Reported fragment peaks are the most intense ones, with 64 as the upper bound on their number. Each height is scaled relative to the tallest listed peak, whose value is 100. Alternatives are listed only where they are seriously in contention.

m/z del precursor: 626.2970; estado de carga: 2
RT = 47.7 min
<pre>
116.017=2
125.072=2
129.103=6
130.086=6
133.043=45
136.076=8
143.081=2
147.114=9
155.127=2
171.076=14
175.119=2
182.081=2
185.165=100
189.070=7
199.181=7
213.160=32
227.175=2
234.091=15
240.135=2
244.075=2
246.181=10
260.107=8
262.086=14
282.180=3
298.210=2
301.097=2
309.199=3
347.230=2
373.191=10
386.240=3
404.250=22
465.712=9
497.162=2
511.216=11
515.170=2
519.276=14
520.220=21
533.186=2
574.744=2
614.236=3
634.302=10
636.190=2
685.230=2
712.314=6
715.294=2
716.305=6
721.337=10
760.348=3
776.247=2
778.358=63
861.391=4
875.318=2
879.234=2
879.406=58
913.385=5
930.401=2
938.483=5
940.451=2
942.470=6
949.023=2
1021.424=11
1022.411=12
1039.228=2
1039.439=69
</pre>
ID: LVC[Carbamidomethyl]TGSDDGTVK - high, 99%
Calculated mass: 1250.5813 Da
Mass error: -1.5 ppm
Explained intensity: 82%
Source protein: U5 small nuclear ribonucleoprotein 40 kDa protein (SNRNP40, Q96DI7)
Protein positions: 166-177
Species: Homo sapiens
Residues the ladder does not order: L1-V2
Fragment ions: y1-H2O at 129.103; y1-NH3 at 130.086; Imm-C(cam) at 133.043; y1 at 147.114; a2 at 185.165; b2 at 213.160; int(C[Carbamidomethyl]T-CO) at 234.091; int(C[Carbamidomethyl]T-H2O) at 244.075; y2 at 246.181; int(VC[Carbamidomethyl]) at 260.107; int(C[Carbamidomethyl]T) at 262.086; y3 at 347.230; b3 at 373.191; y4-H2O at 386.240; y4 at 404.250; y10-H2O++ at 511.216; y5 at 519.276; y10++ at 520.220; y6 at 634.302; y7 at 721.337; y8-H2O at 760.348; y8 at 778.358; y9-H2O at 861.391; y9 at 879.406; y10-H2O at 1021.424; y10-NH3 at 1022.411; y10 at 1039.439

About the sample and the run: This sample is of Homo sapiens origin. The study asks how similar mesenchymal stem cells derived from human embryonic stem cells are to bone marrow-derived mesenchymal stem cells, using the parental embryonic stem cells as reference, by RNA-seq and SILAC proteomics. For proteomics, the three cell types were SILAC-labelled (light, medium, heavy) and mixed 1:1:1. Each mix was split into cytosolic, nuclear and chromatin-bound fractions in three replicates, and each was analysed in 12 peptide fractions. Sample conditions: material: cultured cells; method: SILAC triplex (light, medium, heavy), Q Exactive HCD DDA; mixed cell types: embryonic stem cells, embryonic stem cell-derived MSC, bone marrow-derived MSC; extract: chromatin-bound protein fraction; fraction: 1. For these spectra the fragmentation method was HCD.